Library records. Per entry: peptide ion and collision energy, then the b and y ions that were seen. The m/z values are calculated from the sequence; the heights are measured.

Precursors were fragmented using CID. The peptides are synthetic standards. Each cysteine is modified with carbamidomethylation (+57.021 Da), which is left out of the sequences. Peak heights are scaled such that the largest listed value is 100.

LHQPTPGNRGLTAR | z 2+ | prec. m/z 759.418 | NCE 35
246.156 4 y2
251.150 100 b2
347.204 6 y3
366.195 2 b7(2+)
379.209 98 b3
460.288 4 y4
471.267 13 y9(2+)
501.267 4 b9(2+)
517.309 33 y5
529.778 2 b10(2+)
570.318 61 y11(2+)
577.309 9 b5
586.320 4 b11(2+)
634.347 46 y12(2+)
672.363 4 b13(2+)
673.410 11 y6
674.362 4 b6
702.876 33 y13(2+)
731.383 11 b7
787.453 2 y7
844.475 2 y8
845.426 4 b8
941.528 20 y9
1001.528 15 b9
1042.575 4 y10
1058.549 4 b10
1139.628 44 y11
1171.633 4 b11
1267.687 6 y12
1272.681 4 b12
1343.718 56 b13

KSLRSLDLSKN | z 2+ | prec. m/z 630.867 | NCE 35
216.134 5 b2
261.156 4 y2
286.679 1 b5(2+)
329.218 3 b3
343.221 2 b6(2+)
348.188 3 y3
388.711 3 y7(2+)
400.735 2 b7(2+)
457.277 5 b8(2+)
461.272 12 y4
466.762 3 y8(2+)
485.319 7 b4
500.793 14 b9(2+)
523.304 3 y9(2+)
564.840 100 b10(2+)
566.820 14 y10(2+)
572.352 8 b5
576.299 8 y5
685.436 7 b6
689.383 2 y6
776.415 3 y7
800.462 40 b7
913.547 17 b8
932.516 3 y8
1000.579 22 b9
1045.600 1 y9
1128.674 8 b10
1132.632 3 y10

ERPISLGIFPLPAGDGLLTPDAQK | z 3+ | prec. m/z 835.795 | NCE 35
286.151 2 b2
346.208 6 y3
377.216 2 b7(2+)
383.204 2 b3
433.758 4 b8(2+)
461.235 2 y4
496.288 4 b4
507.293 8 b9(2+)
529.280 2 y10(2+)
555.819 15 b10(2+)
558.288 66 y5
583.320 3 b5
612.361 17 b11(2+)
641.836 81 y13(2+)
659.336 81 y6
660.887 30 b12(2+)
696.404 18 b6
698.378 6 y14(2+)
724.917 11 b14(2+)
746.904 92 y15(2+)
753.425 9 b7
772.420 60 y7
782.430 14 b15(2+)
810.941 20 b16(2+)
820.438 55 y16(2+)
866.509 44 b8
867.483 89 b17(2+)
876.980 3 y17(2+)
885.504 9 y8
905.491 2 y18(2+)
924.025 100 b18(2+)
942.525 18 y9
962.033 5 y19(2+)
974.549 90 b19(2+)
1005.549 2 y20(2+)
1013.578 70 b9
1023.075 2 b20(2+)
1057.552 11 y10
1080.589 5 b21(2+)
1110.631 9 b10
1114.574 19 y11
1116.107 15 b22(2+)
1180.136 12 b23(2+)
1185.611 4 y12
1188.668 2 y23(2+)
1223.715 62 b11
1282.664 63 y13
1391.805 1 b13
1395.748 3 y14
1492.801 14 y15
1639.869 2 y16

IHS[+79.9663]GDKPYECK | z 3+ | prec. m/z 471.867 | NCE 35
147.113 2 y1
251.150 57 b2
307.143 38 y2
348.655 100 y5(2+)
359.650 13 b6(2+)
408.176 6 b7(2+)
412.702 45 y6(2+)
418.149 11 b3
436.186 17 y3
489.708 6 b8(2+)
498.726 28 y8(2+)
554.229 40 b9(2+)
582.226 87 y9(2+)
590.197 40 b5
599.249 19 y4
634.244 11 b10(2+)
650.755 40 y10(2+)
696.302 62 y5
718.292 15 b6
824.397 2 y6

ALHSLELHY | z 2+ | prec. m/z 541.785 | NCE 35
182.081 12 y1
185.128 1 b2
319.140 6 y2
322.187 13 b3
381.195 1 y6(2+)
382.719 1 b7(2+)
409.219 5 b4
432.224 12 y3
449.725 100 y7(2+)
451.248 53 b8(2+)
506.267 5 y8(2+)
522.303 5 b5
561.267 4 y4
651.346 10 b6
674.351 7 y5
761.383 29 y6
764.430 9 b7
898.442 7 y7
901.489 9 b8

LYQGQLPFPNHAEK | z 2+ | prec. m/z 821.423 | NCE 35
347.193 2 y3
405.213 3 b3
462.235 2 b4
470.238 1 y8(2+)
484.251 2 y4
590.293 6 b5
590.809 1 y10(2+)
598.294 2 y5
619.320 1 y11(2+)
683.349 10 y12(2+)
695.347 29 y6
703.377 21 b6
748.370 3 b13(2+)
764.881 4 y13(2+)
800.430 1 b7
842.416 3 y7
939.468 100 y8
947.499 11 b8
1052.552 22 y9
1158.594 1 b10
1180.611 2 y10
1237.632 15 y11
1295.653 3 b11
1365.691 1 y12
1366.690 4 b12
1495.733 2 b13

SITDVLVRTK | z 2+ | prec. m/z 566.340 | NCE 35
201.123 23 b2
248.160 10 y2
302.171 8 b3
358.245 13 y6(2+)
404.262 45 y3
415.758 9 y7(2+)
417.198 27 b4
442.764 1 b8(2+)
466.282 100 y8(2+)
493.287 2 b9(2+)
503.330 56 y4
516.266 15 b5
522.824 9 y9(2+)
616.414 78 y5
629.350 8 b6
715.482 60 y6
728.419 3 b7
830.509 27 y7
884.520 19 b8
931.557 63 y8
985.568 10 b9

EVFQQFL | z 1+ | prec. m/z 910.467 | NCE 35
376.187 4 b3
407.229 9 y3
504.245 9 b4
535.287 7 y4
632.304 44 b5
682.356 28 y5
779.372 100 b6
781.424 3 y6

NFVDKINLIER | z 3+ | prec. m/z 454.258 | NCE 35
175.119 4 y1
209.126 4 y3(2+)
265.668 6 y4(2+)
302.658 1 b5(2+)
304.162 39 y2
322.690 18 y5(2+)
359.200 17 b6(2+)
379.232 7 y6(2+)
416.222 25 b7(2+)
417.246 100 y3
443.279 6 y7(2+)
472.764 31 b8(2+)
500.793 10 y8(2+)
529.306 6 b9(2+)
530.330 42 y4
550.327 9 y9(2+)
593.827 2 b10(2+)
604.309 5 b5
623.861 8 y10(2+)
644.373 29 y5
717.393 17 b6
757.457 3 y6
831.436 8 b7
944.520 4 b8

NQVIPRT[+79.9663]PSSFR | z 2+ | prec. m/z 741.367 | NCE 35
243.109 7 b2
322.187 5 y2
342.177 20 b3
409.219 7 y3
455.261 7 b4
465.713 5 y7(2+)
496.251 3 y4
514.240 17 y8(2+)
537.261 2 b9(2+)
552.314 2 b5
570.782 9 y9(2+)
593.304 100 y5
620.316 6 y10(2+)
654.311 3 b11(2+)
684.345 9 y11(2+)
708.415 12 b6
774.318 6 y6
889.429 15 b7
930.419 5 y7
1027.472 33 y8
1140.556 5 y9
1239.625 3 y10
1307.614 1 b11

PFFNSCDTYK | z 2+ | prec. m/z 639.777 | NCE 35
245.128 22 b2
310.176 4 y2
392.197 10 b3
411.224 15 y3
506.240 9 b4
517.716 2 y8(2+)
526.251 5 y4
591.250 5 y9(2+)
593.272 3 b5
686.281 12 y5
773.313 26 y6
868.329 16 b7
887.356 43 y7
969.377 2 b8
1034.425 100 y8
1132.440 3 b9
1181.493 17 y9

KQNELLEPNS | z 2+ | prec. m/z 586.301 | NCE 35
220.093 5 y2
317.146 65 y3
363.711 2 b6(2+)
428.232 9 b7(2+)
446.188 27 y4
476.759 2 b8(2+)
500.246 5 b4
533.780 10 b9(2+)
559.272 6 y5
613.330 9 b5
672.356 4 y6
726.414 48 b6
855.457 100 b7

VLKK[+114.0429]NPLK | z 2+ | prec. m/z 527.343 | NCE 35
213.160 8 b2
260.197 2 y2
341.255 3 b3
357.250 16 y3
397.748 3 b6(2+)
421.266 100 y6(2+)
454.290 17 b7(2+)
471.293 20 y4
477.808 57 y7(2+)
583.393 8 b4
697.436 18 b5
713.430 48 y5
794.488 3 b6
841.525 44 y6
907.572 25 b7
954.609 2 y7

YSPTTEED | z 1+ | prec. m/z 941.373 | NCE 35
449.203 1 b4
493.178 3 y4
550.251 3 b5
679.293 17 b6
691.278 100 y6
778.310 2 y7
808.336 23 b7